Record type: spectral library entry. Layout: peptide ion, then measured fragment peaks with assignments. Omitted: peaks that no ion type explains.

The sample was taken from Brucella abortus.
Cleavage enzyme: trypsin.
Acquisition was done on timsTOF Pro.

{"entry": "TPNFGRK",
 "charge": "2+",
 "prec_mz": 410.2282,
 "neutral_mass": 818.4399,
 "mz": [296.125, 351.194, 359.172, 359.705, 360.235, 443.199, 475.244, 507.303, 604.323, 621.347, 701.376, 718.401],
 "intensity": [27, 103, 27, 154, 142, 37, 72, 419, 239, 1000, 109, 323],
 "ion": ["b3-NH3", "y6-NH3 2+", "int(PNF)", "y6 2+", "y3", "b4-NH3", "int(NFGR)", "y4", "y5-NH3", "y5", "y6-NH3", "y6"]}
Chance of being right: 0.98